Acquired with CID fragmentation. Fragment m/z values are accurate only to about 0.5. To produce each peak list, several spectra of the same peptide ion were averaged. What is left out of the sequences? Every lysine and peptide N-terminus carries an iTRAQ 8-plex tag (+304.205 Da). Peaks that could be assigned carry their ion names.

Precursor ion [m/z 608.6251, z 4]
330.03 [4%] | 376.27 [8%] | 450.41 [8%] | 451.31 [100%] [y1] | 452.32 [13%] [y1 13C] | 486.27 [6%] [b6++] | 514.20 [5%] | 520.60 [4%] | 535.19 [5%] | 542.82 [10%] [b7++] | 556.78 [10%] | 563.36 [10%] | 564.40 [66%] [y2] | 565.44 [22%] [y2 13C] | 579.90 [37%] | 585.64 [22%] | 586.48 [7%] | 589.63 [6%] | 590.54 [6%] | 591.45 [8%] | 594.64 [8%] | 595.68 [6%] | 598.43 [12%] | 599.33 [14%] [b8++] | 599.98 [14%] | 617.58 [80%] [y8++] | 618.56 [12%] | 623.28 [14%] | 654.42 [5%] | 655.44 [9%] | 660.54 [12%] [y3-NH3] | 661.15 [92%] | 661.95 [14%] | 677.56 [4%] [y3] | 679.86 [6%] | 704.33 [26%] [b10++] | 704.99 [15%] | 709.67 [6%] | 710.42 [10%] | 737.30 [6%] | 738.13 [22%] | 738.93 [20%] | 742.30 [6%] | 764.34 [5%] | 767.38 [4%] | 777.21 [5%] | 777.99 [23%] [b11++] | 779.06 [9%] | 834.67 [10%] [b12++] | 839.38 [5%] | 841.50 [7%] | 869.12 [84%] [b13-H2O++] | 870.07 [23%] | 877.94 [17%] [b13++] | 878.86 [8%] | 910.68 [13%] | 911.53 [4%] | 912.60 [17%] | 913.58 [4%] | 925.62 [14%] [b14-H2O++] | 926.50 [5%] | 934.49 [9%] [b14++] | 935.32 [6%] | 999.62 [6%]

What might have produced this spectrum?
DATIEHLLPIFLSLLK
Estimated confidence: 0.99

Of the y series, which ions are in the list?
y1, y2, y3 and y8.

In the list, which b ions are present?
b6, b7, b8, b10, b11, b12, b13 and b14.

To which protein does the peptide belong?
Serine/threonine-protein phosphatase 2A 65 kDa regulatory subunit A beta isoform (PP2AA2, Q38950), residues 353 to 368 (other genes whose proteins hold it: 1).